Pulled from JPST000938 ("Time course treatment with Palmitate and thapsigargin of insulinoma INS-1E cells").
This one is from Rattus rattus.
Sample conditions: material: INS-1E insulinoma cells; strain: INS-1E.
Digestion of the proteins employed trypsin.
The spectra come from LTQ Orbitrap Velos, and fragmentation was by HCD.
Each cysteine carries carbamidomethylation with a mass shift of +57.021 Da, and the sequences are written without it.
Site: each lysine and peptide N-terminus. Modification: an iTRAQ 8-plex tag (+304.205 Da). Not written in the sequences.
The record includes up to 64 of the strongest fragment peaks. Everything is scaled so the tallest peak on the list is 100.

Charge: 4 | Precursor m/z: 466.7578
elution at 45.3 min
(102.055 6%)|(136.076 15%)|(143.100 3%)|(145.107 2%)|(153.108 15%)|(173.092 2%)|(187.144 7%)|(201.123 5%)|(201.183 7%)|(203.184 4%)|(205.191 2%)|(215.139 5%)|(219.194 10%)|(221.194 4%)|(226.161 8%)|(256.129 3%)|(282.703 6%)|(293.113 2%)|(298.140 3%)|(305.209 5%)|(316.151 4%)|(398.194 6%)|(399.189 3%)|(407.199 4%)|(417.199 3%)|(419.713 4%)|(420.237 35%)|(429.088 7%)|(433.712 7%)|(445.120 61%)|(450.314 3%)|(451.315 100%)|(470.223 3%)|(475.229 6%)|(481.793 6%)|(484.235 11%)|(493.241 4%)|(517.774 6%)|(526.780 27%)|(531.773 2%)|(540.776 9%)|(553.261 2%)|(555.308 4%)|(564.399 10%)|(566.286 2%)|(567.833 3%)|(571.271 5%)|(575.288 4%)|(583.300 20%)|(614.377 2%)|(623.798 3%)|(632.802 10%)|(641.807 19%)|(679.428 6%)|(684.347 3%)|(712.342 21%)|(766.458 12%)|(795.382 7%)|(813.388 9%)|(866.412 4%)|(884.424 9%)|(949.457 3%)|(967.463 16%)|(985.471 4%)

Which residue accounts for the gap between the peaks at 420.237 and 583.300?
Gap of 163.063 observed, consistent with residue mass 163.063 for tyrosine (Y).

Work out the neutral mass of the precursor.
The calculation (m/z − 1.00728) × 4 returns 1863.002 Da.

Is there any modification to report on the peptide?
Modifications to report: none.

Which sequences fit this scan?
DYETATLSDIK
Reliability: 0.99
Lower-ranked matches: none

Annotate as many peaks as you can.
  102.06 imm(E)
  136.08 imm(Y)
  173.09 TA internal
  187.14 TL-CO internal
  201.12 LS internal
  215.14 TL internal
  226.16 y_1++
  282.70 y_2++
  293.11 YE internal
  298.14 LSD-H2O internal
  305.21 cleaved tag
  316.15 LSD internal
  417.20 TLSD internal
  420.24 b_1
  451.32 y_1
  481.79 y_6-H2O++
  555.31 a_2
  564.40 y_2
  567.83 y_8-H2O++
  583.30 b_2
  679.43 y_3
  684.35 a_3
  712.34 b_3
  766.46 y_4
  795.38 b_4-H2O
  813.39 b_4
  866.41 b_5-H2O
  884.42 b_5
  967.46 b_6-H2O
  985.47 b_6

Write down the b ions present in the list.
b1, b2, b3, b4, b5 and b6.

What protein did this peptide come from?
Alpha-actinin-4 (Actn4, Q9QXQ0, Rattus norvegicus), residues 440 to 450; it is shared, with other genes numbering 3.